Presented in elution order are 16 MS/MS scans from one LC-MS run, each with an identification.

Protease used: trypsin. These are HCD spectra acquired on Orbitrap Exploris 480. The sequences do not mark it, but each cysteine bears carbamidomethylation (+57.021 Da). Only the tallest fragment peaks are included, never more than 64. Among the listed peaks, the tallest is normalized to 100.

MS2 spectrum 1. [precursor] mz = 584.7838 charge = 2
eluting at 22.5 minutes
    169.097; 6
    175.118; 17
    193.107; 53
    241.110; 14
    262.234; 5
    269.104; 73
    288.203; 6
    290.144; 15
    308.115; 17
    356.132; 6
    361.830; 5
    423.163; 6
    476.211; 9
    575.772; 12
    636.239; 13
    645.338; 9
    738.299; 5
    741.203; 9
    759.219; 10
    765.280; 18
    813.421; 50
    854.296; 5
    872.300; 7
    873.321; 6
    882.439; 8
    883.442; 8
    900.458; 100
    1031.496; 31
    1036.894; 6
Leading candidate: HMSPAPMELR (99%)
Peak annotations: 169.097 -> internal PA, 175.118 -> y1, 241.110 -> a2, 269.104 -> b2, 288.203 -> y2, 356.132 -> b3, 575.772 -> parent-H2O^2, 645.338 -> y5, 813.421 -> y7, 882.439 -> y8-H2O, 883.442 -> y8-NH3, 900.458 -> y8, 1031.496 -> y9
Probably mixed in: ECCHGDLLECADDR, 3+, precursor 583.89. Ions: 290.144 -> y2, 476.211 -> y4, 636.239 -> y5, 759.219 -> b6, 765.280 -> y6, 872.300 -> b7

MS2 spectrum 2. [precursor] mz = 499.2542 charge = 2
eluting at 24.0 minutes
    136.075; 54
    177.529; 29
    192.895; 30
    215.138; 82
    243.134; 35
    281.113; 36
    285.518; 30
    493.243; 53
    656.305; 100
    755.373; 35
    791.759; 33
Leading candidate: ELVYAGMSK (90%)
Peak annotations: 136.075 -> immonium Y, 215.138 -> a2, 243.134 -> b2, 493.243 -> y5, 656.305 -> y6, 755.373 -> y7

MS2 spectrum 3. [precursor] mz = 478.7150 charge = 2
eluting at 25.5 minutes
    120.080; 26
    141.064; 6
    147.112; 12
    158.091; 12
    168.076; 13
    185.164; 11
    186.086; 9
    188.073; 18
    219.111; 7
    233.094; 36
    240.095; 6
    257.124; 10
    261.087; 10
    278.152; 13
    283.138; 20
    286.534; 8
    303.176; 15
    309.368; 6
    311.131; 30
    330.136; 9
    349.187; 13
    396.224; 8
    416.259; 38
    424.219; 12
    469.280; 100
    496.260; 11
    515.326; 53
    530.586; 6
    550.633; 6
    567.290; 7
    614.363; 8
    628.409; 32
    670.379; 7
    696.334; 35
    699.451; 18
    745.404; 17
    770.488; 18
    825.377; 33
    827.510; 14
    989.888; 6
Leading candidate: MEEAFAMK (99%)
Peak annotations: 120.080 -> immonium F, 147.112 -> y1, 233.094 -> a2, 261.087 -> b2, 278.152 -> y2, 349.187 -> y3, 496.260 -> y4, 567.290 -> y5, 696.334 -> y6, 825.377 -> y7

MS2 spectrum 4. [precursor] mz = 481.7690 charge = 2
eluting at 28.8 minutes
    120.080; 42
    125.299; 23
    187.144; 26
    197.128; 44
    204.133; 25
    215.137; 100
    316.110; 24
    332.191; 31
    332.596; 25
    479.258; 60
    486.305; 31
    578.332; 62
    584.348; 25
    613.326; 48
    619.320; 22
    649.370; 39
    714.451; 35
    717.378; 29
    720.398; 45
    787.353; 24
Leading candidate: ELAAVFQGK (99%)
Peak annotations: 120.080 -> immonium F, 204.133 -> y2, 215.137 -> a2, 332.191 -> y3, 479.258 -> y4, 578.332 -> y5, 613.326 -> b6-H2O, 649.370 -> y6, 720.398 -> y7

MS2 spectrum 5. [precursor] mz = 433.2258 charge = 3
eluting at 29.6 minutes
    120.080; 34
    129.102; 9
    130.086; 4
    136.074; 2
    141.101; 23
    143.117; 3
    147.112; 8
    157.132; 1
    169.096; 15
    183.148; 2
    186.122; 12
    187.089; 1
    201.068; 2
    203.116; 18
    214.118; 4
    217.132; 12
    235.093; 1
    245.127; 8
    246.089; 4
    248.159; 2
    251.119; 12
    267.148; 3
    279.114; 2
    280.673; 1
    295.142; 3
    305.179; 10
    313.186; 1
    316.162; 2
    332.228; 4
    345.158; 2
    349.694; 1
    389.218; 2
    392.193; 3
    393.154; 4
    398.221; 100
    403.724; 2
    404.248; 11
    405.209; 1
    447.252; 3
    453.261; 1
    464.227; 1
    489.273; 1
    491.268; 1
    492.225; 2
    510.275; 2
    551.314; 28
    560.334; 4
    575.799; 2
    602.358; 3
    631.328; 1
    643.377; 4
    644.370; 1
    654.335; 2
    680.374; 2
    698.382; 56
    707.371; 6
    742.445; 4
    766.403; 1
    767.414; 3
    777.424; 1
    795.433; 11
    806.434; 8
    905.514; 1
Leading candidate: FMNVVM(ox)LDGKK (99%)
Peak annotations: 120.080 -> immonium F, 129.102 -> y1-H2O, 130.086 -> y1-NH3, 147.112 -> y1, 251.119 -> a2, 279.114 -> b2, 280.673 -> y5^2, 313.186 -> internal NVV, 332.228 -> y3, 345.158 -> internal MNV, 393.154 -> b3, 403.724 -> y7^2, 447.252 -> y4, 453.261 -> y8^2, 464.227 -> a4, 492.225 -> b4, 510.275 -> y9^2, 560.334 -> y5, 575.799 -> y10^2, 643.377 -> y6-CH4SO, 707.371 -> y6, 742.445 -> y7-CH4SO, 806.434 -> y7, 905.514 -> y8

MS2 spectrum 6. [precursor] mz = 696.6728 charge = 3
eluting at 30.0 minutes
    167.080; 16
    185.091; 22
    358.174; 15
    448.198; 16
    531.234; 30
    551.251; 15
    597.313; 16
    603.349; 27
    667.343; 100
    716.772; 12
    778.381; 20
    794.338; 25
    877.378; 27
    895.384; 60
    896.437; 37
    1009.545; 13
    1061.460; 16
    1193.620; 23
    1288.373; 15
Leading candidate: LGHNEQDTPSLTQPLM(ox)YK (90%)
Peak annotations: 167.080 -> internal PS-H2O, 185.091 -> internal PS, 358.174 -> internal PLM(ox), 448.198 -> b8^2, 531.234 -> b10-H2O^2, 551.251 -> b5, 597.313 -> y10^2, 603.349 -> y5-CH4SO, 667.343 -> y5, 778.381 -> y6-NH3, 794.338 -> b7, 877.378 -> b8-H2O, 895.384 -> b8, 896.437 -> y7, 1009.545 -> y8, 1061.460 -> b10-H2O, 1193.620 -> y10

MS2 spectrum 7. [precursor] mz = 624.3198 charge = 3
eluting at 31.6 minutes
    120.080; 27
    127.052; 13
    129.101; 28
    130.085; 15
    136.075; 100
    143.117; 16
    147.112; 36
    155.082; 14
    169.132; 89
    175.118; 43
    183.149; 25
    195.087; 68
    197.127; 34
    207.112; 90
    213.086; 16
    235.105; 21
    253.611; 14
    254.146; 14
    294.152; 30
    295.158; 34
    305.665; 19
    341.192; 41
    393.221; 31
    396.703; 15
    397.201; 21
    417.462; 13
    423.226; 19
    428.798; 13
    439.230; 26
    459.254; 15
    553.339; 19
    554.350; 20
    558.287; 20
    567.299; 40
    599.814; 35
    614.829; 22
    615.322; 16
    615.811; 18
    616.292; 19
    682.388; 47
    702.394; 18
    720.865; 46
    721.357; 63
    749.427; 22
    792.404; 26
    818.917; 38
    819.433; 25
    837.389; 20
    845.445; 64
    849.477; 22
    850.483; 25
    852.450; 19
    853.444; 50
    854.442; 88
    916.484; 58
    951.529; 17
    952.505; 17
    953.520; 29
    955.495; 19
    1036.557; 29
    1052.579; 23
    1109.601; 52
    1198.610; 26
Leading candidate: AYPVGAGGPGQAYELVGHK (99%)
Peak annotations: 129.101 -> y1-H2O, 130.085 -> y1-NH3, 136.075 -> immonium Y, 147.112 -> y1, 207.112 -> a2, 235.105 -> b2, 294.152 -> internal VGH, 341.192 -> y3, 423.226 -> y7^2, 439.230 -> internal PVGAGG, 553.339 -> y5, 599.814 -> y11^2, 682.388 -> y6, 720.865 -> y15^2, 818.917 -> y17^2, 845.445 -> y7, 916.484 -> y8, 1198.610 -> y11

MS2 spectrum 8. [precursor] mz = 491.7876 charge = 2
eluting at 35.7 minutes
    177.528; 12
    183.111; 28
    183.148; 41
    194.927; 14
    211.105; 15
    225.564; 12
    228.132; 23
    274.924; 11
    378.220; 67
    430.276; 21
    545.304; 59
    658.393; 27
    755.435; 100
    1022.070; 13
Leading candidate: LNPIDALAR (99%)
Peak annotations: 211.105 -> b2-NH3, 228.132 -> b2, 378.220 -> y7^2, 430.276 -> y4, 545.304 -> y5, 658.393 -> y6, 755.435 -> y7

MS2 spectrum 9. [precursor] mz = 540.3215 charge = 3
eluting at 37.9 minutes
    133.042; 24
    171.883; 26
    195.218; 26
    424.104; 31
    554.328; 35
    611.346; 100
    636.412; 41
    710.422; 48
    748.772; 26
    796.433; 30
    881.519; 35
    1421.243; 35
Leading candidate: IRGPVLCLVGPPGVGK (90%)
Peak annotations: 133.042 -> immonium C(cam), 554.328 -> y6, 611.346 -> y7, 636.412 -> b6, 710.422 -> y8

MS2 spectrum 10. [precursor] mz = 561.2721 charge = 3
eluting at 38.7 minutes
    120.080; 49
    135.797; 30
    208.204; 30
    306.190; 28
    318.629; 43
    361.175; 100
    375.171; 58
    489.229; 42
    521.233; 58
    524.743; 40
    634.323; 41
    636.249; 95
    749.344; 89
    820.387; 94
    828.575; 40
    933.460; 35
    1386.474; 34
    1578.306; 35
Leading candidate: M(ox)VHHDIIDAIENMK (90%)
Peak annotations: 318.629 -> b5^2, 375.171 -> b6^2, 489.229 -> b8^2, 521.233 -> b4, 524.743 -> b9^2, 634.323 -> y5, 636.249 -> b5, 749.344 -> b6, 820.387 -> y7, 933.460 -> y8

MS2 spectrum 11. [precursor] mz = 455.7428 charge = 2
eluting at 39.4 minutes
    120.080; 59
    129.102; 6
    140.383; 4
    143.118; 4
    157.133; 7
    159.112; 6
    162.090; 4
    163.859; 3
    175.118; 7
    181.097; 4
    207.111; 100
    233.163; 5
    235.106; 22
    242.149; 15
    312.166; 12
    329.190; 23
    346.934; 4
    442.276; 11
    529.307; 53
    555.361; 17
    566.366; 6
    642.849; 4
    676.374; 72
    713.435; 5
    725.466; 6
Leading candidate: SFFSLPGR (99%)
Peak annotations: 120.080 -> immonium F, 175.118 -> y1, 207.111 -> a2, 235.106 -> b2, 312.166 -> y3-NH3, 329.190 -> y3, 442.276 -> y4, 529.307 -> y5, 676.374 -> y6

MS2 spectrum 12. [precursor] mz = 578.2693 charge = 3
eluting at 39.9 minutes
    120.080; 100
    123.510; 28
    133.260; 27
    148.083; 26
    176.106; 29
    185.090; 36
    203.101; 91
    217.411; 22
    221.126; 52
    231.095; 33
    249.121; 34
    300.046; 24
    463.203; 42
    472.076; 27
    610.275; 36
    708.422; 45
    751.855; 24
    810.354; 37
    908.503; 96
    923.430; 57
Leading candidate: TEAEEHLLEAFCAGR (90%)
Peak annotations: 120.080 -> immonium F, 203.101 -> a2, 231.095 -> b2, 463.203 -> y4, 610.275 -> y5, 751.855 -> y13^2, 810.354 -> b7, 923.430 -> b8

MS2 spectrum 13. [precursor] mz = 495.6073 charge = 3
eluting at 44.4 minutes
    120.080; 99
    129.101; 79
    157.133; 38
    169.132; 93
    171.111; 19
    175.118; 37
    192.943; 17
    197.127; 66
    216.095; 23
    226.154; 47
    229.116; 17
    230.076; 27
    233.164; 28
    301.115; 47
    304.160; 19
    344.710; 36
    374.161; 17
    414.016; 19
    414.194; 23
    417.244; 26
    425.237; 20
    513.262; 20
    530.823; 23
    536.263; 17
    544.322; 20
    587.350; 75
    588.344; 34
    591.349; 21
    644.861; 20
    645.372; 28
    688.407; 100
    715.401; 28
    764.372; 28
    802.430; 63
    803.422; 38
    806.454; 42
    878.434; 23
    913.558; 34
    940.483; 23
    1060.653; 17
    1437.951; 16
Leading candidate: NDALVAVSQGLLER (99%)
Peak annotations: 175.118 -> y1, 230.076 -> b2, 301.115 -> b3, 304.160 -> y2, 414.194 -> b4, 417.244 -> y3, 513.262 -> b5, 587.350 -> y5, 715.401 -> y6, 802.430 -> y7

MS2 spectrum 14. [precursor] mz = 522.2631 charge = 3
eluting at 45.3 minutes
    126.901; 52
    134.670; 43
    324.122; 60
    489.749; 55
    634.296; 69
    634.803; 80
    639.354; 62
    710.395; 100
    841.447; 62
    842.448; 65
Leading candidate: TPVTGMHMAFGLFR (90%)
Peak annotations: 489.749 -> y8^2, 634.296 -> y11^2, 634.803 -> y11^2+i, 639.354 -> y5, 710.395 -> y6, 841.447 -> y7, 842.448 -> y7+i

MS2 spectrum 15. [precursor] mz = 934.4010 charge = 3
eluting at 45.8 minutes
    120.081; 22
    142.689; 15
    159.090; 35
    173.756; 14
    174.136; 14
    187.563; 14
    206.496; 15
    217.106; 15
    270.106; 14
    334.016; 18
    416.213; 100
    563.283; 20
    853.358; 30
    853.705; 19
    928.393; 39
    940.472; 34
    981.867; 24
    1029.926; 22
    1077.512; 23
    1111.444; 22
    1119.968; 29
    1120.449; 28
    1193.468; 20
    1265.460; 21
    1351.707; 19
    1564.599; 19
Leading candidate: EDFEDRDDENWLCHTLYFPGDK (90%)
Peak annotations: 120.081 -> immonium F, 159.090 -> immonium W, 270.106 -> internal PGD, 416.213 -> y4, 563.283 -> y5, 928.393 -> parent-H2O^3, 940.472 -> y8, 981.867 -> b15^2, 1029.926 -> b16-NH3^2, 1111.444 -> b17-NH3^2, 1119.968 -> b17^2, 1193.468 -> b18^2, 1265.460 -> b10, 1564.599 -> b12

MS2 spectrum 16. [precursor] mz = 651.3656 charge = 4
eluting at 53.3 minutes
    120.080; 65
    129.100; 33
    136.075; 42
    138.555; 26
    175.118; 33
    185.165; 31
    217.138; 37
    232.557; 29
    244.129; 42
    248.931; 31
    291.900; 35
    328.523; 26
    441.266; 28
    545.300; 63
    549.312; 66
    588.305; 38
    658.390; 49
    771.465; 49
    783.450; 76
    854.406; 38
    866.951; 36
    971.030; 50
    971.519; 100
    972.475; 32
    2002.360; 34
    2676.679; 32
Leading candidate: GHAAVLLPYDPVRDEVVLIEQLR (90%)
Peak annotations: 136.075 -> immonium Y, 175.118 -> y1, 441.266 -> internal EVVL, 545.300 -> y4, 549.312 -> b6, 658.390 -> y5, 771.465 -> y6, 783.450 -> y13^2, 866.951 -> b16^2, 971.030 -> y16^2